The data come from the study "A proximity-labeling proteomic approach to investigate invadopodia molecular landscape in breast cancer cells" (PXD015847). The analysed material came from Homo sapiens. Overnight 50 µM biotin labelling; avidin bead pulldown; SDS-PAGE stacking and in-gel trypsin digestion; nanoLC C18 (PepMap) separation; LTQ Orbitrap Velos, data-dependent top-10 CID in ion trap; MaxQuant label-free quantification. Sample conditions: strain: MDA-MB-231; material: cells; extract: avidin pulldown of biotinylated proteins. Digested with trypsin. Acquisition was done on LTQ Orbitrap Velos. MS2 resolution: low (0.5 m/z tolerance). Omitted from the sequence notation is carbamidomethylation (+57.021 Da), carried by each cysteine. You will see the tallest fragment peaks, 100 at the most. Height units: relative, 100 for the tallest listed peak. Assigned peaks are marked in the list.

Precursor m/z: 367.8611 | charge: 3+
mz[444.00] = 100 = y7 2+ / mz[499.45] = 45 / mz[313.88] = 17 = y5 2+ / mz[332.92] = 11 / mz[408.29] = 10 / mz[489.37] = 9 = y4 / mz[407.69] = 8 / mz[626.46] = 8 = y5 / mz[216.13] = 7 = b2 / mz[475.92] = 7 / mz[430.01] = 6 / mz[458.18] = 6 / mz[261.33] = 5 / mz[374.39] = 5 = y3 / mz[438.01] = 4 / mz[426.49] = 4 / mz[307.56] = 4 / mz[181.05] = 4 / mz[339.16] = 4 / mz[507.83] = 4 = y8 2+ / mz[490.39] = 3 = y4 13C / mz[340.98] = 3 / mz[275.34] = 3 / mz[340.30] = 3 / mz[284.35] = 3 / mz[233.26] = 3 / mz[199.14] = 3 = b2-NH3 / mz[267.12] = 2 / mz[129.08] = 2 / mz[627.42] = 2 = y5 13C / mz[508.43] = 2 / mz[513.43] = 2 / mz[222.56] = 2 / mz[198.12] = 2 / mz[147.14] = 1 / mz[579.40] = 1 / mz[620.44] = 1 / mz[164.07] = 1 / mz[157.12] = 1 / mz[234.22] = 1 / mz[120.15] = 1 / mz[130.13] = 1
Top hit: SQFIHN(+0.98)NLK
How sure: more likely than not, 80%
Other contenders: SQFIHNN(+0.98)LK (less likely, 10%)
Too few site-determining ions to place the modification firmly.
Protein: SH3 and PX domain-containing protein 2A (SH3PXD2A, Q5TCZ1) | Protein positions: 1066-1074 | Organism: Homo sapiens | Precursor neutral mass: 1100.561 Da